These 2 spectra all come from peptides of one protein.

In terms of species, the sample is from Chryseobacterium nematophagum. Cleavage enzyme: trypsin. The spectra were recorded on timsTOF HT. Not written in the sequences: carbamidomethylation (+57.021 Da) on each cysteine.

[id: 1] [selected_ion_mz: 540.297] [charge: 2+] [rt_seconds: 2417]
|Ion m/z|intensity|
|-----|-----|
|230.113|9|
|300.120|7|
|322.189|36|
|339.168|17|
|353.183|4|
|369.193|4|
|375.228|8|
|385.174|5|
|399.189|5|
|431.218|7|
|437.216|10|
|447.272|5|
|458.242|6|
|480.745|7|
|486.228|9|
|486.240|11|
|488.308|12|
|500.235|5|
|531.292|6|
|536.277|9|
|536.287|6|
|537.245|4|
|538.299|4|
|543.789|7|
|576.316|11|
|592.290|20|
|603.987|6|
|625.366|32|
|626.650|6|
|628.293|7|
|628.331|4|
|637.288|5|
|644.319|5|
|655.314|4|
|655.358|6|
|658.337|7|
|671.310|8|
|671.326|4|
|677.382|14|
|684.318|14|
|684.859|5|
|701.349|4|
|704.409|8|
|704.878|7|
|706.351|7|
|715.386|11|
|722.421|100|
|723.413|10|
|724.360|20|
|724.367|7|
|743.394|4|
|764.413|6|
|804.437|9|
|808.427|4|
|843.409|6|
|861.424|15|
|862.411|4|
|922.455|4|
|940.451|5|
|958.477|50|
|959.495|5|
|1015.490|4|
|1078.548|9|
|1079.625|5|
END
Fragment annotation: y3 (375.228); y4 (488.308); y5 (625.366); y6 (722.421); b5 (592.290); b6++ (353.183); b7 (804.437); y6-H2O (704.409); b4-H2O (437.216); b8-H2O++ (458.242); parent-H2O++ (531.292); VPHL internal (447.272); PHLVE internal (576.316)
Candidate peptides:
* [Gln->pyro-Glu]-QFVPHLVEK (0.98)

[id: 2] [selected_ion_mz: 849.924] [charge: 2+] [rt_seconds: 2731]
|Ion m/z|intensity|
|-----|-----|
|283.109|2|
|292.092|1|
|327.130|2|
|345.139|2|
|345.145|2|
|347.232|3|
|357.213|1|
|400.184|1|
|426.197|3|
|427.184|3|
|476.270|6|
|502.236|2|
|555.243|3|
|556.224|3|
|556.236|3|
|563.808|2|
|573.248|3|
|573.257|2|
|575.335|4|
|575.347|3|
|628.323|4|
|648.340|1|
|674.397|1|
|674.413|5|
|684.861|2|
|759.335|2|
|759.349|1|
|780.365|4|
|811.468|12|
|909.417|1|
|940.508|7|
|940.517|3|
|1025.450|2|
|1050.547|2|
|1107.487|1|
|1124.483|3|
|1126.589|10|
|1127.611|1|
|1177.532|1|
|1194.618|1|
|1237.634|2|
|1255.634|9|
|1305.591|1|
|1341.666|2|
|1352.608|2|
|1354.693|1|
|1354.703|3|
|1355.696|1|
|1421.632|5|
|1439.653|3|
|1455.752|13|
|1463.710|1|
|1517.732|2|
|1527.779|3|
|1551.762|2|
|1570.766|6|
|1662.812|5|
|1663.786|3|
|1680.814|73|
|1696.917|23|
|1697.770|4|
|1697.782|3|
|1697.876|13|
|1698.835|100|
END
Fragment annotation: y3 (347.232); y4 (476.270); y5 (575.335); y6 (674.413); y7 (811.468); y8 (940.508); y9 (1126.589); y9++ (563.808); y10 (1255.634); y10++ (628.323); y11 (1354.703); y12 (1455.752); y13 (1570.766); b3 (345.139); b5 (573.248); b6 (759.335); b8 (1025.450); b9 (1124.483); b11 (1352.608); b12 (1439.653); y10-H2O (1237.634); b3-H2O (327.130); b4-H2O (426.197); b4-NH3 (427.184); b5-H2O (555.243); b5-NH3 (556.224); b9-NH3 (1107.487); b12-H2O (1421.632); parent (1698.835); y11 M+1 (1355.696)
Candidate peptides:
* QDTVEWEHVVESLK (0.99)

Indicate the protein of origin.
NifU family protein (D1631_16100, A0A3M7L5M2).

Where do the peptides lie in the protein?
QDTVEWEHVVESLK (66-79), QFVPHLVEK (278-286).

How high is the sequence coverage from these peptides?
The protein has 292 residues and they cover 23 of them (8%).